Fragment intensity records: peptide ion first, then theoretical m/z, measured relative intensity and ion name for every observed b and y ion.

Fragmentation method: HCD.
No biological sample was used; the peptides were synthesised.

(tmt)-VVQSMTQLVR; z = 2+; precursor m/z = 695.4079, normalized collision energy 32
175.119[630] "y1"
274.187[50] "y2"
329.239[870] "b1"
387.271[50] "y3"
428.307[370] "b2"
515.330[50] "y4"
556.366[260] "b3"
616.378[80] "y5"
643.398[200] "b4"
747.418[110] "y6"
774.438[270] "b5"
834.450[290] "y7"
875.486[180] "b6"
962.509[490] "y8"
1003.544[380] "b7"
1061.577[1000] "y9"
1116.628[280] "b8"
1215.697[230] "b9"

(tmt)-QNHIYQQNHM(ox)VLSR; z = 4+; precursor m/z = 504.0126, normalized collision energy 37
175.119[338] "y1"
188.121[14] "y3^2"
262.151[176] "y2"
305.169[973] "b3^2"
358.229[176] "b1"
361.711[324] "b4^2"
375.235[270] "y3"
379.703[54] "y6^2"
443.243[216] "b5^2"
464.904[68] "b9^3"
472.272[933] "b2"
474.303[567] "y4"
507.272[230] "b6^2"
513.916[41] "b10^3"
571.301[135] "b7^2"
609.331[1000] "b3"
621.339[149] "y5"
628.323[189] "b8^2"
646.314[122] "y10^2"
696.852[41] "b9^2"
722.415[189] "b4"
758.398[68] "y6"
872.441[68] "y7"
885.478[95] "b5"
1000.499[41] "y8"

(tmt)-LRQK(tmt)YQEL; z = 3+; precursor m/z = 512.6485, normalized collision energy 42
132.102[553] "y1"
250.181[368] "b2^2"
314.211[158] "b3^2"
343.254[1000] "b1"
492.840[105] "b4^2"
499.355[421] "b2"
574.371[316] "b5^2"
597.346[237] "y7^2"
627.414[421] "b3"
909.524[105] "y5"
1037.583[79] "y6"

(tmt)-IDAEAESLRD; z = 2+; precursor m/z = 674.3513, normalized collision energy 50
134.045[20] "y1"
290.146[180] "y2"
343.254[360] "b1"
403.230[60] "y3"
458.281[1000] "b2"
490.262[260] "y4"
529.318[450] "b3"
619.305[20] "y5"
658.361[790] "b4"
690.342[110] "y6"
729.398[330] "b5"
819.384[10] "y7"
858.441[130] "b6"
890.421[140] "y8"
945.473[30] "b7"
1005.448[30] "y9"

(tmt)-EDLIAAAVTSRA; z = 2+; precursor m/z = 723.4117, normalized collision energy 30
246.156[30] "y2"
333.188[50] "y3"
434.236[70] "y4"
533.304[50] "y5"
587.324[1000] "b3"
604.341[80] "y6"
675.378[140] "y7"
678.888[380] "b11^2"
700.408[190] "b4"
746.416[190] "y8"
771.445[170] "b5"
842.482[160] "b6"
859.500[490] "y9"
913.519[200] "b7"
1012.588[150] "b8"
1113.635[30] "b9"

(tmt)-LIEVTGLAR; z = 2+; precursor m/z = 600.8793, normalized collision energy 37
175.119[1000] "y1"
246.156[90] "y2"
343.254[810] "b1"
359.240[30] "y3"
416.262[130] "y4"
456.338[390] "b2"
517.309[160] "y5"
585.381[780] "b3"
616.378[460] "y6"
684.449[400] "b4"
745.420[430] "y7"
785.497[240] "b5"
842.518[930] "b6"
858.504[840] "y8"
955.603[370] "b7"
1026.640[300] "b8"